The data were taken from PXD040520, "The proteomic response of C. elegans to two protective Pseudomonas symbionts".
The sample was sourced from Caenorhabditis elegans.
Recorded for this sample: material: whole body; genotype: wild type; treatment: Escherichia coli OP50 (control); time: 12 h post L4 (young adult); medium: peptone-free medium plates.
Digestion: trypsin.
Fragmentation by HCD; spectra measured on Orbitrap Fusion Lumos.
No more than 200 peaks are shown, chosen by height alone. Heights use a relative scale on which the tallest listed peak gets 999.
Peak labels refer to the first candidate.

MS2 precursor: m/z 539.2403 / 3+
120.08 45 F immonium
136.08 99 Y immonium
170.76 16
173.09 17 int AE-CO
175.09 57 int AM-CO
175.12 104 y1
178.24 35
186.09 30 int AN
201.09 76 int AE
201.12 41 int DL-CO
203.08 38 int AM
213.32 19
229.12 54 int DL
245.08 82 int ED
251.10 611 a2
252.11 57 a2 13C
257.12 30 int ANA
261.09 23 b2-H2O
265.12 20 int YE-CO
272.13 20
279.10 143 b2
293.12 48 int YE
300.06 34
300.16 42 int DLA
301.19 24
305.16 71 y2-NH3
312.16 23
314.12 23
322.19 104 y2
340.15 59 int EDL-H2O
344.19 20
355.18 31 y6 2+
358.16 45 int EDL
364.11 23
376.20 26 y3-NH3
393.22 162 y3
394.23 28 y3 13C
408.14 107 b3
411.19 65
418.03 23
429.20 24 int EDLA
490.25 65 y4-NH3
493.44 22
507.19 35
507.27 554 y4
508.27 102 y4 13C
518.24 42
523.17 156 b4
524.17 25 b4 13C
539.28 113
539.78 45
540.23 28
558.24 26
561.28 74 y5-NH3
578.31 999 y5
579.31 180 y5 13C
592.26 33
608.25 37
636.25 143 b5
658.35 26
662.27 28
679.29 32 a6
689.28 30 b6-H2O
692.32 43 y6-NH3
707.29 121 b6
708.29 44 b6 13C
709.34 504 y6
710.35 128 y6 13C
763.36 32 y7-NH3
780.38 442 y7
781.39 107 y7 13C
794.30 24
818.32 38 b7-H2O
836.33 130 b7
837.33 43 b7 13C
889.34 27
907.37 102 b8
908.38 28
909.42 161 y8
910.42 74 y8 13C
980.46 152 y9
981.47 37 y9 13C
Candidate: DYEDLAEAMANAFR
Reliability: 99%
Modified residues: none
Elemental formula: C69H102N18O25S
Theoretical neutral mass: 1614.6984 Da
Precursor mass error: +0.4 ppm
Explained intensity: 89%
Bonds covered: 12 of 13
From protein: V-type proton ATPase catalytic subunit A (vha-13, Q9XW92)
Species: Caenorhabditis elegans
Neutral mass: 1614.699 Da
Order taken from the database: D1-Y2